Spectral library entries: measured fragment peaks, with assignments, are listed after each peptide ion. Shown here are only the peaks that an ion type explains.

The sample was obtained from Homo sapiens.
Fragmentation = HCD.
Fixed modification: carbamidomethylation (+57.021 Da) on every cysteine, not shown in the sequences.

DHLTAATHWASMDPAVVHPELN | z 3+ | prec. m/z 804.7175
(110.072, 68) (imm. H)
(133.061, 8) (y(1))
(143.118, 8) (internal AV-CO)
(159.092, 30) (imm. W)
(171.113, 10) (internal AV)
(215.140, 9) (internal LT)
(225.098, 14) (a(2))
(227.103, 14) (internal PE)
(228.135, 12) (y(2)-H2O)
(253.094, 100) (b(2))
(268.166, 9) (internal PAV)
(270.182, 10) (internal AVV)
(340.187, 11) (internal PEL)
(366.178, 35) (b(3))
(424.207, 22) (b(8)^2)
(472.241, 38) (y(4))
(504.294, 17) (internal PAVVH)
(517.247, 13) (b(9)^2)
(552.765, 10) (b(10)^2)
(587.277, 15) (b(11)-H2O^2)
(591.289, 11) (b(6)-H2O)
(609.300, 22) (b(6))
(692.338, 13) (b(7)-H2O)
(710.347, 8) (b(7))
(719.316, 15) (b(13)^2)
(847.409, 10) (b(8))
(975.530, 34) (y(9))
(1104.525, 12) (b(10))
(1308.627, 11) (y(12))
(1379.665, 9) (y(13))
Match probability: 99%